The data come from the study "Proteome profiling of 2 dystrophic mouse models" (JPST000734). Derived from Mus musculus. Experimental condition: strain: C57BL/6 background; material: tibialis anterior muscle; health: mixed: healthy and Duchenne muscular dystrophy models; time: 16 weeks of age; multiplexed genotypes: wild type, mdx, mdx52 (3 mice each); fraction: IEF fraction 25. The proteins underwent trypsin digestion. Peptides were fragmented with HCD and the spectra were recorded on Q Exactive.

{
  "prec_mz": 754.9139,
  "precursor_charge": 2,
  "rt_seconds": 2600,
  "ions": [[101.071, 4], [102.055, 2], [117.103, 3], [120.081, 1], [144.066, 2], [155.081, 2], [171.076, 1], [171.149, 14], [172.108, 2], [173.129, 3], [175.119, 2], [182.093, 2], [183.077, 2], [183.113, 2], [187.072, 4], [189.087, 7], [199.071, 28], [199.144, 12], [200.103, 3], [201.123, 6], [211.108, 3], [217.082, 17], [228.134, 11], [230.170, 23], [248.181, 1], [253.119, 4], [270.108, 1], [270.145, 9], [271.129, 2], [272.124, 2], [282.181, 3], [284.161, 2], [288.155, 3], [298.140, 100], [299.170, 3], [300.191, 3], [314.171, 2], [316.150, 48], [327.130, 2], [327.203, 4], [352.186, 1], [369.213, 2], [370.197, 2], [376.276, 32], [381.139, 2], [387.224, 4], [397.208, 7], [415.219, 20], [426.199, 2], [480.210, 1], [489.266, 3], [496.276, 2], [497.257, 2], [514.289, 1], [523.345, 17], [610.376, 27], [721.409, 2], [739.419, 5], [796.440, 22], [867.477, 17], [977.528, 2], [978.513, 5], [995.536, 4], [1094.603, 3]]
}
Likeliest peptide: DTVVVQAGESFK[+229.1629]
Conf.: 99%
Mods: a TMT 6/10/11-plex tag on K12
Precursor mass error: +3.1 ppm
Share of listed intensity explained: 89%
Bonds covered: 10 of 11
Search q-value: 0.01
Precursor neutral mass: 1507.813 Da
Order not fixed by the main ion series: D1-T2
Assignments: 376.276: y1, 523.345: y2, 610.376: y3, 739.419: y4, 796.440: y5, 867.477: y6, 995.536: y7, 1094.603: y8, 217.082: b2, 316.150: b3, 415.219: b4, 514.289: b5, 721.409: y4-H2O, 977.528: y7-H2O, 978.513: y7-NH3, 489.266: y7-H2O²⁺, 199.071: b2-H2O, 298.140: b3-H2O, 397.208: b4-H2O, 496.276: b5-H2O, 189.087: a2, 288.155: a3, 387.224: a4, 171.149: internal VV-CO, 172.108: internal QA-CO, 173.129: internal TV-CO, 183.113: internal TV-H2O, 187.072: internal GE, 199.144: internal VV, 200.103: internal QA, 201.123: internal TV, 228.134: internal VQ, 282.181: internal TVV-H2O, 299.170: internal VQA, 300.191: internal TVV, 327.203: internal VVQ, 101.071: immonium Q, 102.055: immonium E, 120.081: immonium F, 230.170: intact tag